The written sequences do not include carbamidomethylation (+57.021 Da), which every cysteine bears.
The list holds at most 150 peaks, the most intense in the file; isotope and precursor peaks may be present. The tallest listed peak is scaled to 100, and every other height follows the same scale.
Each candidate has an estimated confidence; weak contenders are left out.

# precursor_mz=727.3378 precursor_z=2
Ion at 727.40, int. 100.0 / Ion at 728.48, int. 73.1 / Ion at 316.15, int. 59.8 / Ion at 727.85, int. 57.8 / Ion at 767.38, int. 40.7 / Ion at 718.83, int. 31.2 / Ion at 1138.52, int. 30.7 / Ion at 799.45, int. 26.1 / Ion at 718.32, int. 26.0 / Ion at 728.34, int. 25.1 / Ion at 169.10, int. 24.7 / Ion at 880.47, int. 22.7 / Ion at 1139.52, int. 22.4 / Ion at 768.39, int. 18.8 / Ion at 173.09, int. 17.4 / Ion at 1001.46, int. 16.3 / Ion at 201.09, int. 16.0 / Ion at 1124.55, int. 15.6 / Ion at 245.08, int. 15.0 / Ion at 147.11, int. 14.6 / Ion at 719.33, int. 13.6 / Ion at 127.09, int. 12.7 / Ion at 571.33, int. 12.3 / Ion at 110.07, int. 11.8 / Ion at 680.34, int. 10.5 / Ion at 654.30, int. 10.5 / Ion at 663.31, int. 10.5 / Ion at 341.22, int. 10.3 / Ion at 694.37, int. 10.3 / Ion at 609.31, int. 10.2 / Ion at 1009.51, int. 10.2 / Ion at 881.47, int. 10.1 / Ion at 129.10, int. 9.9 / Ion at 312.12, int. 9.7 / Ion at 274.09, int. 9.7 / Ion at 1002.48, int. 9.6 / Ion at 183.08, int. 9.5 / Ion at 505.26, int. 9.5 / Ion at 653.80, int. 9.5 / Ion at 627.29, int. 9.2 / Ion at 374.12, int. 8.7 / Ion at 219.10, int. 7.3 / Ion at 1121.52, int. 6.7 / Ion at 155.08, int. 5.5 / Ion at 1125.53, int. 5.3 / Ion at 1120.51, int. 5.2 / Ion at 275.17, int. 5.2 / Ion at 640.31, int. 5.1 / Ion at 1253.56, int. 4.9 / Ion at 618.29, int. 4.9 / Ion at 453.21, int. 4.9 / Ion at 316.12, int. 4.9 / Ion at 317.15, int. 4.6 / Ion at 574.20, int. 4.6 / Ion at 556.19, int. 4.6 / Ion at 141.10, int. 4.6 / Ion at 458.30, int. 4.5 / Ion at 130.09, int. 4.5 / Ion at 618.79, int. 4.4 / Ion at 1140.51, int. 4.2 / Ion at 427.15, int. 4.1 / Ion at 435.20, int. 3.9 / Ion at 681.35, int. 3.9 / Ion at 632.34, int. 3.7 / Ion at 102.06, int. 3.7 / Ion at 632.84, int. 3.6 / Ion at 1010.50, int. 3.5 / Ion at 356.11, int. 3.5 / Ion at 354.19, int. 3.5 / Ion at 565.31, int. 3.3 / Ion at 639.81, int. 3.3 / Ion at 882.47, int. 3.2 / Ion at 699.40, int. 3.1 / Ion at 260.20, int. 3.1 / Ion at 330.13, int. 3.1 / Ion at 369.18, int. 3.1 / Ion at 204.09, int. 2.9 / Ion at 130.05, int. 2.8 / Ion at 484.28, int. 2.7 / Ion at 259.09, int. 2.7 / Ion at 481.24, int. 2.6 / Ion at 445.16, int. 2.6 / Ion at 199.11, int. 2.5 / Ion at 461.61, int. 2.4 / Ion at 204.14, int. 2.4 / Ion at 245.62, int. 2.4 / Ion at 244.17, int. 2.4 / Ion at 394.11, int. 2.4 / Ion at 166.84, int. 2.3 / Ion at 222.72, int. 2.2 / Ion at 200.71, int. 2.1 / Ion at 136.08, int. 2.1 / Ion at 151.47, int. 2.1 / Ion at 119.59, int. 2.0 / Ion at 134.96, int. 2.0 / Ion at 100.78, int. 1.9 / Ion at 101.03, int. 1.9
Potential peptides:
1. EAEDELSARHPAE - 0.99
Chemical formula: C59H92N18O25
Monoisotopic mass: 1452.6481 Da
Backbone bonds with an ion: 11 of 12
Neutral mass: 1452.661 Da
Assigned peaks:
a1: 102.06
imm H: 110.07
y1-H2O: 130.05
PA-CO internal: 141.10
PA internal: 169.10
a2: 173.09
b2-H2O: 183.08
b2: 201.09
y2: 219.10
ED internal: 245.08
b3-H2O: 312.12
AED internal: 316.12
y3: 316.15
y3 13C: 317.15
b3: 330.13
EDE-H2O internal: 356.11
EDE internal: 374.12
b4-H2O: 427.15
y4-H2O: 435.20
b4: 445.16
y4: 453.21
y9^2: 505.26
b5-H2O: 556.19
b5: 574.20
y5: 609.31
b11^2: 618.29
b11^2 13C: 618.79
y11^2: 627.29
b12^2: 653.80
y12-NH3^2: 654.30
y6-NH3: 663.31
y6: 680.34
p-H2O^2: 718.32
p-NH3^2: 718.83
y7: 767.38
y7 13C: 768.39
y8: 880.47
y8 13C: 881.47
y8 13C2: 882.47
b9: 1001.46
y9: 1009.51
y9 13C: 1010.50
b10-H2O: 1120.51
b10-H2O 13C: 1121.52
y10: 1124.55
b10: 1138.52
b10 13C: 1139.52
y11: 1253.56

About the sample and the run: Sampled organism(s): Homo sapiens. Conditions of this sample: method: Q Exactive, LC-MS/MS. Fragmentation method: HCD.